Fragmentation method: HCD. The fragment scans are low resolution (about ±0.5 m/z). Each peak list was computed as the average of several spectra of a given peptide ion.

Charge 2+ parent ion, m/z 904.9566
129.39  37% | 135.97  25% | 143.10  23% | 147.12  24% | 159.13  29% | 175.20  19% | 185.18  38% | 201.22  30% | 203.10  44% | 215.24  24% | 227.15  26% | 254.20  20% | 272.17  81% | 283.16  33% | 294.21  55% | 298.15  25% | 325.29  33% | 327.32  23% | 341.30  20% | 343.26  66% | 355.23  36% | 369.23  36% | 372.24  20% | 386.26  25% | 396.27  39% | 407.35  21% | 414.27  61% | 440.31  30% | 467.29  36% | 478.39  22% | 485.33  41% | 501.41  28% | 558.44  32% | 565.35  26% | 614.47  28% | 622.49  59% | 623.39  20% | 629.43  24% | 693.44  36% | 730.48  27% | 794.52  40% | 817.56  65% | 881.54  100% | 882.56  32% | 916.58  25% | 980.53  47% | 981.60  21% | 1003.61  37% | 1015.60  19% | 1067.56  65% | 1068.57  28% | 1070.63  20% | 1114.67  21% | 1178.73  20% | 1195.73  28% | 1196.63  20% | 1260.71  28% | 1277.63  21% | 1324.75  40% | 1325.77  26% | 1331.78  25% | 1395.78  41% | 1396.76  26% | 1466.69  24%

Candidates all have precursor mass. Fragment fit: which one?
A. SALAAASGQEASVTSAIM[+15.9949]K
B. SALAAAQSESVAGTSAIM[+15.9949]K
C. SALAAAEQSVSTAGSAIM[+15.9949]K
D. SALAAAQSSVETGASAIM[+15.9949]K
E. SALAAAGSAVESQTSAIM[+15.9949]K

C. Matched b and y ions stand at 15 for A, 19 for B, 23 for C, 18 for D and 18 for E.

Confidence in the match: secure
Assignments:
147.12	y(1)+
294.21	y(2)+
407.35	y(3)+
478.39	y(4)+
565.35	y(5)+
622.49	y(6)+
693.44	y(7)+
794.52	y(8)+
881.54	y(9)+
980.53	y(10)+
1067.56	y(11)+
1195.73	y(12)+
1324.75	y(13)+
1395.78	y(14)+
1466.69	y(15)+
159.13	b(2)+
272.17	b(3)+
343.26	b(4)+
414.27	b(5)+
485.33	b(6)+
614.47	b(7)+
1015.60	b(11)+
1331.78	b(15)+
1178.73	y(12)-NH3+
254.20	b(3)-H2O+
325.29	b(4)-H2O+
396.27	b(5)-H2O+
467.29	b(6)-H2O+
386.26	a(5)+
623.39	y(6)+ 13C
882.56	y(9)+ 13C
981.60	y(10)+ 13C
1068.57	y(11)+ 13C
1196.63	y(12)+ 13C
1325.77	y(13)+ 13C
1396.76	y(14)+ 13C